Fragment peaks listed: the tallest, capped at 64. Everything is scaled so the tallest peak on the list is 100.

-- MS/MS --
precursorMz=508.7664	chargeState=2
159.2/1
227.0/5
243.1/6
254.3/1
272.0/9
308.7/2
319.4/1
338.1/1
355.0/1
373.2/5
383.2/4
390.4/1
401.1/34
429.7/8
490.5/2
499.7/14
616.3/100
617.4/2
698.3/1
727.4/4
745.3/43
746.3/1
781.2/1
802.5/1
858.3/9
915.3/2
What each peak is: {"616.3": "y6", "745.3": "y7 +E", "858.3": "y8 +L", "429.7": "y8(2+)", "272.0": "b3 +TGL", "401.1": "b4 +E", "698.3": "b7 +PEA", "727.4": "y7-H2O", "383.2": "b4-H2O", "499.7": "precursor-H2O(2+)", "617.4": "y6 isotope", "746.3": "y7 isotope"}
Sequence: TGLEPEATAK [99%]
PTMs: none
Elemental formula: C43H73N11O17
Calculated mass: 1015.5186 Da
Precursor mass error: -0.3 ppm
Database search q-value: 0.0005
Order not shown by the fragments: T1-G2, P5-A7, T8-K10

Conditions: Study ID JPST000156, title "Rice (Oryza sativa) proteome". The sample originates from Oryza sativa. Sample conditions: material: undifferentiated cultured cells; extract: tryptic digest; fraction: SCX fraction 1. The sample was digested using trypsin. Which instrument? LTQ Orbitrap. Fragment m/z values are accurate only to about 0.5.